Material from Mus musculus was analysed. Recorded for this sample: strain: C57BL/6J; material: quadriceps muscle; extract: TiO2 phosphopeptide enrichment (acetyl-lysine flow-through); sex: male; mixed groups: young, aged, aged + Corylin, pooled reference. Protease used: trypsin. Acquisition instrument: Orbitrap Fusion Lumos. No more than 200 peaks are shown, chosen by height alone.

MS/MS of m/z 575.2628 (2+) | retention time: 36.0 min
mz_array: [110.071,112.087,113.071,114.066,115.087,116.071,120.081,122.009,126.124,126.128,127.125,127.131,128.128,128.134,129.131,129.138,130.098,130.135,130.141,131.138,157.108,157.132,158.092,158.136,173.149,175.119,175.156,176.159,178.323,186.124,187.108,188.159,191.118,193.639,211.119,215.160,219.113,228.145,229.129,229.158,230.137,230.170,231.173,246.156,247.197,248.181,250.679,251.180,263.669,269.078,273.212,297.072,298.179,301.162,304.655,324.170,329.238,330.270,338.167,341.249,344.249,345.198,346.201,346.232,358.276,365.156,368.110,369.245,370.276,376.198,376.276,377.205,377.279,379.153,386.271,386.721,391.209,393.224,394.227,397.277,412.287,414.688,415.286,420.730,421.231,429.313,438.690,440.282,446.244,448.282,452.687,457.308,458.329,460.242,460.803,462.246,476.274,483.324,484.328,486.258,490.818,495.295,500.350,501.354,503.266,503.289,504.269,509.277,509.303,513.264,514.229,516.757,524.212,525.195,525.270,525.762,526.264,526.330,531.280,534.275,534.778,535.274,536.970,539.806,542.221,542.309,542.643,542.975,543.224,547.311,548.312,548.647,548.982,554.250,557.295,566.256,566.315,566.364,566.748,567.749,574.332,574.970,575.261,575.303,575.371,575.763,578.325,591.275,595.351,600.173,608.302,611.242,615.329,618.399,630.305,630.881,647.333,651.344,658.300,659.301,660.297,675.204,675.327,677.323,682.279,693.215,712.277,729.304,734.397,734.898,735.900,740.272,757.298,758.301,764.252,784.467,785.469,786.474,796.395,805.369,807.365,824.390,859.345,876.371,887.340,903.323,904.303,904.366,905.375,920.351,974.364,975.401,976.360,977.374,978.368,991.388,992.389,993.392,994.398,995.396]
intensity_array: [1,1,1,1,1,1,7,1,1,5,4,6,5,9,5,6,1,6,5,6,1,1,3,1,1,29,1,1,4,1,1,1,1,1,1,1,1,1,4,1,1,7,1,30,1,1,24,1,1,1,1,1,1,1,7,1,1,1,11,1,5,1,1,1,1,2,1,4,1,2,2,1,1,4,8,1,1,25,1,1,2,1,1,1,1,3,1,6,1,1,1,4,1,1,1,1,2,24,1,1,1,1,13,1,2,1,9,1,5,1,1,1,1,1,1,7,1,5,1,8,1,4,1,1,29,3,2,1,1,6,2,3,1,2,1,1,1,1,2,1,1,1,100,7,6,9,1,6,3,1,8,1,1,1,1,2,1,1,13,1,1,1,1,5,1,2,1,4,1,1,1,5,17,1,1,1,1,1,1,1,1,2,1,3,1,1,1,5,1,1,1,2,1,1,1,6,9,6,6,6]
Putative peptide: (+229.16)-RAC(+47.98)C(+45.99)FAR
How sure: highly likely, 90%
PTMs: a TMT 6/10/11-plex tag on the N-terminus, trioxidation on C3 and methylthio (MMTS) blocking on C4
Error: +1.6 ppm
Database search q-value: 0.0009
Protein: Sarcoplasmic/endoplasmic reticulum calcium ATPase 1 (Atp2a1, Q8R429)
Position in protein: 672-678
Protein's organism: Mus musculus
Labelled peaks: R-NH3 immonium (112.087) | F immonium (120.081) | reporter (126.124) | reporter (126.128) | reporter (127.125) | reporter (127.131) | reporter (128.128) | reporter (128.134) | reporter (129.131) | reporter (129.138) | reporter (130.135) | reporter (130.141) | reporter (131.138) | y1-H2O (157.108) | y1-NH3 (158.092) | y1 (175.119) | FA-CO internal (191.118) | FA internal (219.113) | y2-H2O (228.145) | y2-NH3 (229.129) | cleaved tag (230.170) | cleaved tag iso1 (231.173) | y2 (246.156) | C(+45.99)F-CO internal (269.078) | C(+45.99)F internal (297.072) | a1 (358.276) | C(+45.99)FA internal (368.110) | y3-NH3 (376.198) | y3-NH3 iso1 (377.205) | b4^2+ (379.153) | b1 (386.271) | y3 (393.224) | y3 iso1 (394.227) | a2 (429.313) | b2-NH3 (440.282) | b5^2+ (452.687) | b2 (457.308) | y4-H2O (524.212) | y4-NH3 (525.195) | y4 (542.221) | parent-H2O^2+ (566.256) | parent-NH3^2+ (566.748) | parent^2+ (575.261) | parent^2+ iso1 (575.763) | b3-NH3 (591.275) | b3 (608.302) | y5 (693.215) | a4 (729.304) | b4-NH3 (740.272) | b4 (757.298) | b4 iso1 (758.301) | y6 (764.252) | a5 (876.371) | b5-NH3 (887.340) | b5 (904.366) | b5 iso1 (905.375) | b6 (975.401)